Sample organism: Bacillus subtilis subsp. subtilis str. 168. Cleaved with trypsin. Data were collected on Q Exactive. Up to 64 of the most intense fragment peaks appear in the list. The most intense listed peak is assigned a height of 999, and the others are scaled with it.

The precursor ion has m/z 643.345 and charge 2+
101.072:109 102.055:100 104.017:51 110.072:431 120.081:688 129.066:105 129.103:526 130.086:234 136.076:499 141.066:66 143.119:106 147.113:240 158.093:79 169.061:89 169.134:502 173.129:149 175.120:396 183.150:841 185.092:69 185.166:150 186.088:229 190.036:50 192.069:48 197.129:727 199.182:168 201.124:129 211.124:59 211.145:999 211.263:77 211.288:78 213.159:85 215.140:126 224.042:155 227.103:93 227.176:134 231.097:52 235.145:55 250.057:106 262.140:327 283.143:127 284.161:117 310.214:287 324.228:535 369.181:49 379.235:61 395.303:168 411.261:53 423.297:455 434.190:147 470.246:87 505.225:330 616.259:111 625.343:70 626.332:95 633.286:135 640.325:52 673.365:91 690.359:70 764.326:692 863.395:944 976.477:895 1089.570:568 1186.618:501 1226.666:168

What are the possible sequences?
VPLLVMQAGDDK, probability 0.99

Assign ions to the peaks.
imm Q 101.072 | internal AG 129.066 | y1-H2O 129.103 | y1-NH3 130.086 | y1 147.113 | a2 169.134 | internal PL-CO 183.150 | internal LV-CO 185.166 | b2 197.129 | internal LL-CO 199.182 | internal PL 211.145 | internal LV 213.159 | internal LL 227.176 | y2 262.140 | b3 310.214 | internal PLL 324.228 | a4 395.303 | b4 423.297 | y4 434.190 | y5 505.225 | y6-NH3 616.259 | y6 633.286 | y7 764.326 | y8 863.395 | y9 976.477 | y10 1089.570 | y11 1186.618

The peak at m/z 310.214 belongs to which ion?
Assignment for m/z 310.214: b3, i.e. the first 3 residues (VPL), charge 1+.

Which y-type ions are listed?
y1, y2, y4, y5, y6, y7, y8, y9, y10 and y11.

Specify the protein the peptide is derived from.
Phospholipase YtpA (ytpA, O34705), residues 196 to 207.